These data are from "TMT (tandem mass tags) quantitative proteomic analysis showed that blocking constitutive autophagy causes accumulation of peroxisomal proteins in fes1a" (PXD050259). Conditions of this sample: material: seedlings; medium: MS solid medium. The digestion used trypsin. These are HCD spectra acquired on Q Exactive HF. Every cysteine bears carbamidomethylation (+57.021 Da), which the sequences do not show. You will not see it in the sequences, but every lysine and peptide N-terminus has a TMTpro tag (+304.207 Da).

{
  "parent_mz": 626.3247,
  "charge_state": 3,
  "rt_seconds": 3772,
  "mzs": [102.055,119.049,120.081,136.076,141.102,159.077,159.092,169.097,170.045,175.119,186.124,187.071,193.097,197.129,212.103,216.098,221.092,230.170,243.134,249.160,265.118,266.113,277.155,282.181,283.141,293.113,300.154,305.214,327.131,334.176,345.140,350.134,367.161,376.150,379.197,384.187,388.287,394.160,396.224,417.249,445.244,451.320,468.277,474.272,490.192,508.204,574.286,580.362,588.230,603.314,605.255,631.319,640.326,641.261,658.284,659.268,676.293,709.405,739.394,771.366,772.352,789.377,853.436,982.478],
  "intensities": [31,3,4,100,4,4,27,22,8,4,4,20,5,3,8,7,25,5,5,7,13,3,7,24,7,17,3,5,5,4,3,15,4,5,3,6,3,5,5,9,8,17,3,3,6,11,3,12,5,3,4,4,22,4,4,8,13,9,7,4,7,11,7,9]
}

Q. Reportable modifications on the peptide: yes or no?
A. No reportable modification.

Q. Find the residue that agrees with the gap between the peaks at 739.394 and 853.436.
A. Observed 114.042, residue mass 114.043, matched to asparagine (N).

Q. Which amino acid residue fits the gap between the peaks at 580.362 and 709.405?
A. The step is 129.043; glutamate (E) has residue mass 129.043 and matches it.

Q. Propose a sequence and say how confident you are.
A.
1. YGDVNEWEEK | almost certain, 99%

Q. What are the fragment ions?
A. 102.055 -> imm E; 136.076 -> imm Y; 159.092 -> imm W; 305.214 -> cleaved tag; 451.320 -> y1; 468.277 -> b1; 580.362 -> y2; 640.326 -> b3; 709.405 -> y3; 739.394 -> b4; 853.436 -> b5; 982.478 -> b6